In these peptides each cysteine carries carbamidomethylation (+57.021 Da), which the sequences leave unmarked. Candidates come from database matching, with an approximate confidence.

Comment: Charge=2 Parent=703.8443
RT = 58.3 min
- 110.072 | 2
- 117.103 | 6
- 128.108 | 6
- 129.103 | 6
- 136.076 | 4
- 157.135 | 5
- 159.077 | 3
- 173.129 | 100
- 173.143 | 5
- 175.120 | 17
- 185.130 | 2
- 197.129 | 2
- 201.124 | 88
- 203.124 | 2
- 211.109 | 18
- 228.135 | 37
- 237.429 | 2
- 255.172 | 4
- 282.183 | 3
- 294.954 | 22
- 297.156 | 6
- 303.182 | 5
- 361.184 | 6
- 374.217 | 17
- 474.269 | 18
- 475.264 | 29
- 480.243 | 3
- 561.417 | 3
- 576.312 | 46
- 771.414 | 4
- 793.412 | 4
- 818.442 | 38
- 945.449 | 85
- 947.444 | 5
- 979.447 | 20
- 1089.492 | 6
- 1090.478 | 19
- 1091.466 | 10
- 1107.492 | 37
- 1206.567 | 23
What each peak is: [(175.120, "y1"), (303.182, "y2"), (374.217, "y3"), (475.264, "y4"), (576.312, "y5"), (818.442, "y7")]
Call: (carb)-TVGQCLETTAQR (high, 90%)
Theoretical neutral mass: 1405.6620 Da
Error: +8.6 ppm
Cleavages seen: 6 of 11
Organism: Homo sapiens
Observed mass: 1405.674 Da

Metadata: Sample source (organism): Homo sapiens. Proteolysis: trypsin. The fragments were produced by HCD.